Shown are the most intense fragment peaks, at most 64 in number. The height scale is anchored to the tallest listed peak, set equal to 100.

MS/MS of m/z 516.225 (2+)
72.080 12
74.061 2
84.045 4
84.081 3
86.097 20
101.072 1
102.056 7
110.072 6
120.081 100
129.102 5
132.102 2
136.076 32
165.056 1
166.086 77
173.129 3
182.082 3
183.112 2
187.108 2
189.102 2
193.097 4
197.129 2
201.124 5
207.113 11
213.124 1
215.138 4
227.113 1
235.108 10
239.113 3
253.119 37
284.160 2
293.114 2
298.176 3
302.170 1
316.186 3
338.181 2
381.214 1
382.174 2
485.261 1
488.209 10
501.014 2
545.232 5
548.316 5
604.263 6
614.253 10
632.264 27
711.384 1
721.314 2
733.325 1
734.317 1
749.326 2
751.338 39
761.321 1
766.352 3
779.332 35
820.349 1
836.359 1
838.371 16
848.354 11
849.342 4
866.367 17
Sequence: SREDGSFSF, 99%
PTMs: none
Chemical formula: C44H62N12O17
Calculated monoisotopic mass: 1030.4356 Da
Explained intensity: 71%
Bond coverage: 5 of 8
Precursor neutral mass: 1030.435 Da
Residues the ladder does not order: S1-D4
Identified fragments: 166.086 y_1, 253.119 y_2, 488.209 b_4, 545.232 b_5, 632.264 b_6, 779.332 b_7, 866.367 b_8, 235.108 y_2-H2O, 382.174 y_3-H2O, 227.113 b_2-NH3, 614.253 b_6-H2O, 761.321 b_7-H2O, 848.354 b_8-H2O, 849.342 b_8-NH3, 751.338 a_7, 838.371 a_8, 84.045 Imm-E-H2O, 102.056 Imm-E, 120.081 Imm-F

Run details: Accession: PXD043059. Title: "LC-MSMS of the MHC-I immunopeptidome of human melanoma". The specimen is from Homo sapiens. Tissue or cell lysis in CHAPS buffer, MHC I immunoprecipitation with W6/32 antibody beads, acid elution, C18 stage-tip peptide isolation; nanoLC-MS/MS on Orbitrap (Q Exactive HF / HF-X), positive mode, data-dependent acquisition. Enzyme: none (no digestion step).